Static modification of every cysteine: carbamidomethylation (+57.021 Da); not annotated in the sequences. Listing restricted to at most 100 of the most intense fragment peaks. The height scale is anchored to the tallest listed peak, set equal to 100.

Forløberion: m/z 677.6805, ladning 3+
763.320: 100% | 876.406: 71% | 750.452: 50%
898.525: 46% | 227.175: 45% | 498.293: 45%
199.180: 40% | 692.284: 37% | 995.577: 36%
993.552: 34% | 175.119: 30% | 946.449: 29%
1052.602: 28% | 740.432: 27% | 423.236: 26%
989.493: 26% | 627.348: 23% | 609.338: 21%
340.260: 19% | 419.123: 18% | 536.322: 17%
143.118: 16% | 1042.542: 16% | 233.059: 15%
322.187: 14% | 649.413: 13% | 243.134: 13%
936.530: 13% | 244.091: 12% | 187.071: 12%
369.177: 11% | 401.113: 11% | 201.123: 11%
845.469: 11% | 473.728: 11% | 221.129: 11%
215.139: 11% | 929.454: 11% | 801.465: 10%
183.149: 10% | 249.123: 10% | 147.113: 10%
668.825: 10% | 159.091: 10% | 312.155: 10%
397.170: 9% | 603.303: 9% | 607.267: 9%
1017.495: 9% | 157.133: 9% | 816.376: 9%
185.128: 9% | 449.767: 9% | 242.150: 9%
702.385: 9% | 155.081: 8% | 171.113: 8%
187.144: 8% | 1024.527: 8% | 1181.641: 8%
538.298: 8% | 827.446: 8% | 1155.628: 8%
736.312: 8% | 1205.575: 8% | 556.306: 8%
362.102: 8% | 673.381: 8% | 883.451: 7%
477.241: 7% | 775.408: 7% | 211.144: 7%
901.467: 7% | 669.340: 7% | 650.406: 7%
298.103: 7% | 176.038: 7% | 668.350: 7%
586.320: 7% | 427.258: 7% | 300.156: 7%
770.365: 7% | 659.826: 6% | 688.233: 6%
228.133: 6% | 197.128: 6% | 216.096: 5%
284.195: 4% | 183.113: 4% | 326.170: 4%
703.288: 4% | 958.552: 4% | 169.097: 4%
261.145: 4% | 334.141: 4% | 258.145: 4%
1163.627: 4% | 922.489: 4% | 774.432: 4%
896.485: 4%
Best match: TQGVDLSSLLAPIQ[+0.9840]SSEER
Match confidence: low
Close rivals: nothing close
Fragment ions:
175.119 y1
369.177 b4-NH3
473.728 y8^2
607.267 y5
736.312 y6
770.365 b8-H2O
883.451 b9-H2O
901.467 b9
946.449 y8
1017.495 y9

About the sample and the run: Sample details: organism: Synechococcus; treatment: cyanophage infection. Digestion: trypsin. For these measurements the instrument was Q Exactive and fragmentation was done by HCD.